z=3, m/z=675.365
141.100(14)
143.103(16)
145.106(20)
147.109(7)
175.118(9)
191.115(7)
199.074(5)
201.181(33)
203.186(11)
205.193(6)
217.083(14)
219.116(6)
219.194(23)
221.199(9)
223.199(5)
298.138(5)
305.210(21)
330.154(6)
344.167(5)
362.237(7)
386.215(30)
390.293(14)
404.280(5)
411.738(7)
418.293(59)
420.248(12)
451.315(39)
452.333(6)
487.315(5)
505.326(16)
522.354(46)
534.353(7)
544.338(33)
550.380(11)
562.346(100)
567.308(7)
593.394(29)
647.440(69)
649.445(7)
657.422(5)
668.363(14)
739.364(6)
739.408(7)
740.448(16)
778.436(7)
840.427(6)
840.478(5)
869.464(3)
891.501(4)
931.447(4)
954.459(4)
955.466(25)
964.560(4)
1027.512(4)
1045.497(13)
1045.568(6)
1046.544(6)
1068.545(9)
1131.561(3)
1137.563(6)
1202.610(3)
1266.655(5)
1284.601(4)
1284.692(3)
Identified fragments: 451.315 -> y1 +K(itraq8); 522.354 -> y2 +A; 593.394 -> y3 +A; 740.448 -> y4 +F; 567.308 -> b2 +(itraq8)-DF; 668.363 -> b3 +T; 840.427 -> b5 +AT; 955.466 -> b6 +D; 1068.545 -> b7 +L; 1284.601 -> b9 +SE; 505.326 -> y2-17; 1137.563 -> b8-18; 305.210 -> whole tag
Matches:
  (itraq8)-DFTATDLSEFAAK(itraq8) 0.99
Mods: an iTRAQ 8-plex tag on the N-terminus and an iTRAQ 8-plex tag on K13; Theoretical neutral mass: 2023.0723 Da; Bond coverage: 9 of 12; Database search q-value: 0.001; Species: Homo sapiens; Measured neutral mass: 2023.073 Da

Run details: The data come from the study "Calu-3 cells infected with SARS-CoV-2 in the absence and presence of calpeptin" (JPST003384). The biological material was derived from Homo sapiens. The sample: strain: Calu-3; material: cells. Peptides were generated by digestion with trypsin. Run on TripleTOF 5600.